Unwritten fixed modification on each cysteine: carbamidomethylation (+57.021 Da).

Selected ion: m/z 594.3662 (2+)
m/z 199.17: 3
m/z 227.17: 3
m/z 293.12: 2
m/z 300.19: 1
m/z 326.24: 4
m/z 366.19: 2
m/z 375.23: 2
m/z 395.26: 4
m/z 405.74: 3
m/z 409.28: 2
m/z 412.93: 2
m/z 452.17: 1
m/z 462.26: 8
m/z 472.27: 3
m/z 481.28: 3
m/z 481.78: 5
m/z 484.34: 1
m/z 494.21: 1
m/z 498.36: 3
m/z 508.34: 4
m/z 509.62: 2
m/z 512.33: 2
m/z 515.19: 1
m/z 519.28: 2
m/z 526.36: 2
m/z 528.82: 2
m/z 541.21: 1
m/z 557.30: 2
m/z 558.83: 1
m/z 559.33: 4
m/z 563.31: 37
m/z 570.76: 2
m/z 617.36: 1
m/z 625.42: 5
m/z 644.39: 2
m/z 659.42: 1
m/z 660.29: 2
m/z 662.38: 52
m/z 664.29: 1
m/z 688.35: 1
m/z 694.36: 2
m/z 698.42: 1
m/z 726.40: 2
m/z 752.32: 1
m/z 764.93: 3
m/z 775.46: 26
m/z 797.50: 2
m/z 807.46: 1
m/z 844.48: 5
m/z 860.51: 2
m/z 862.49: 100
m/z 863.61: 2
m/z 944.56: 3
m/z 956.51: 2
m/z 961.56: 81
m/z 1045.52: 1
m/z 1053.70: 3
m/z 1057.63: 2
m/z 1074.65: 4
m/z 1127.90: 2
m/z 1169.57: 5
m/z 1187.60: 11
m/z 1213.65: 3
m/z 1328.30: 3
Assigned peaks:
ion	m/z
y3 +SIR	375.23
y4 +S	462.26
y5 +T	563.31
y6 +V	662.38
y7 +L	775.46
y8 +S	862.49
y9 +V	961.56
y9++	481.28
y10 +L	1074.65
b3 +LLV	326.24
b5 +SL	526.36
b6 +V	625.42
y8-H2O	844.48
y9-H2O++	472.27
y10-H2O++	528.82
b4-H2O	395.26
b5-H2O	508.34
a5	498.36
Suggested sequence: LLVSLVTSSIR
Match confidence: confident
Error: -9.0 ppm | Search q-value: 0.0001 | From protein: glutathione transferase (PDIGIT_LOCUS9699, A0A9W4UIH4) | Residues: 131-141 | Taxon: Periconia digitata | Neutral mass: 1186.718 Da | Residues whose order the peaks leave open: S9-R11

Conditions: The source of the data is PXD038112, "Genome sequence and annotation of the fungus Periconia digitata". In terms of species, the sample is from Periconia digitata. The sample: strain: Y3 (CNCM I-4278); material: mycelium. Proteins were subjected to digestion with trypsin. Run on timsTOF Pro.